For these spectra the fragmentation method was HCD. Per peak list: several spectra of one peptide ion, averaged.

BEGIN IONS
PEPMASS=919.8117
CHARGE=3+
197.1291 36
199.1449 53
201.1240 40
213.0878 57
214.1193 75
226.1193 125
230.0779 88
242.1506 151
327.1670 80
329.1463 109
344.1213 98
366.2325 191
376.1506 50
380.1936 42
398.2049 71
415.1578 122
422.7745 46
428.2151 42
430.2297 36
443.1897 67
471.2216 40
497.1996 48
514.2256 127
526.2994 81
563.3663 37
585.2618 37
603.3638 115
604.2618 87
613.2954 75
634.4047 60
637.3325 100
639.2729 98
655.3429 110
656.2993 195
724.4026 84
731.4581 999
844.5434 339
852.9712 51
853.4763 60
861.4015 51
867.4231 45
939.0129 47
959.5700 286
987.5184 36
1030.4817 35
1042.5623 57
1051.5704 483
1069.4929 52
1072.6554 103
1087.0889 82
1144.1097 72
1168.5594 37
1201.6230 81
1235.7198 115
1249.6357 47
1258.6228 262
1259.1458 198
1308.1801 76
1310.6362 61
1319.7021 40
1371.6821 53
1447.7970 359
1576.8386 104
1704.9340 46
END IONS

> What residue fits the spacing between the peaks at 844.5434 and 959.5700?
It works out to 115.0266, which fits aspartate (D) (residue mass 115.0269).

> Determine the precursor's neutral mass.
2756.413 Da [(m/z − 1.00728) × 3].

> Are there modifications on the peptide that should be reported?
Yes, this peptide has carbamylation on the N-terminus.

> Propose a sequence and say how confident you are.
(carb)-VVNDNAPQTAKEPDYLDIPAFLRK (confidence 99%)

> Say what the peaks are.
731.4581 y6 | 1051.5704 y18++ | 1447.7970 y12 | 844.5434 y7 | 959.5700 y8 | 656.2993 b6 | 366.2325 y6++ | 242.1506 b2 | 226.1193 int(PQ) | 415.1578 int(NDNA) | 1235.7198 y10 | 655.3429 int(PQTAKE) | 329.1463 int(VND) | 1576.8386 y13 | 1072.6554 y9 | 344.1213 int(NDN) | 639.2729 b6-NH3 | 230.0779 int(ND) | 604.2618 int(PDYLD) | 724.4026 y12++ | 1087.0889 y19++ | 526.2994 int(PQTAK) | 1201.6230 y21++ | 327.1670 int(PQT) | 1308.1801 y23++ | 214.1193 int(VN) | 1144.1097 y20++ | 398.2049 int(APQT) | 443.1897 int(VNDN) | 1310.6362 b12 | 853.4763 y14++ isotope | 634.4047 y5 | 213.0878 int(PD) | 1042.5623 y18-H2O++ | 852.9712 y14++ | 376.1506 int(PDY) | 939.0129 y16++ | 1249.6357 y22-H2O++ | 422.7745 y7++ | 1704.9340 y14 | 471.2216 b4 | 563.3663 y4 | 585.2618 b5 | 430.2297 int(TAKE)

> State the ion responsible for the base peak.
Peak at m/z 731.4581, assigned y6: the last 6 residues (PAFLRK), charge 1+.